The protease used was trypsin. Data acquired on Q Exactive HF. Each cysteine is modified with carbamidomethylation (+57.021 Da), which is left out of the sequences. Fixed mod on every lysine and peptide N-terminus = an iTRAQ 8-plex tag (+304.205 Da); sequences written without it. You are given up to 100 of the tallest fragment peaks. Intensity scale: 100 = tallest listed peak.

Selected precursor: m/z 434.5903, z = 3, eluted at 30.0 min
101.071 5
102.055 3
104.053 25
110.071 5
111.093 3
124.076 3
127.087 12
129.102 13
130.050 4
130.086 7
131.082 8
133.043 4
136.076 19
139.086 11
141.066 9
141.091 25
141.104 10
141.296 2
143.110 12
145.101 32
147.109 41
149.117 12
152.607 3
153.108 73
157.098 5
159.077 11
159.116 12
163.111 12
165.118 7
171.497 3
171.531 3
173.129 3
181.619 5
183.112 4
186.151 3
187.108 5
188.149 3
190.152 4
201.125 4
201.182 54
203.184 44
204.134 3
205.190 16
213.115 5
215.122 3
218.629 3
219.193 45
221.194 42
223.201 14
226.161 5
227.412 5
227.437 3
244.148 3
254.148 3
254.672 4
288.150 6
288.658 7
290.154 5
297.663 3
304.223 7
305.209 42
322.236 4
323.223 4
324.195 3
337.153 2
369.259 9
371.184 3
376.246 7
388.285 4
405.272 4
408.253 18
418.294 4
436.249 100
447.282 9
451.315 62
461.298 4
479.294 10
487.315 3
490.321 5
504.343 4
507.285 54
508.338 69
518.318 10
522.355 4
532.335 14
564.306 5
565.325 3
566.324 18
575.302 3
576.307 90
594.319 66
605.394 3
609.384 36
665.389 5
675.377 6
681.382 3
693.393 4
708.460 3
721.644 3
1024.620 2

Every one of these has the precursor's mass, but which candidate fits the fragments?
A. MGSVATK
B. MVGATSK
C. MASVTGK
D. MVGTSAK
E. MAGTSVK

MASVTGK, candidate C.

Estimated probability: 90%
Matched peaks: imm(M) 104.05; AS-CO internal 131.08; AS-H2O internal 141.07; AS internal 159.08; SV internal 187.11; y1(2+) 226.16; y2(2+) 254.67; tag ion 305.21; a1 408.25; b1 436.25; y1 451.32; a2 479.29; b2 507.29; y2 508.34; a3 566.32; b3-H2O 576.31; b3 594.32; y3 609.38; a4 665.39; b4-H2O 675.38; b4 693.39; y4 708.46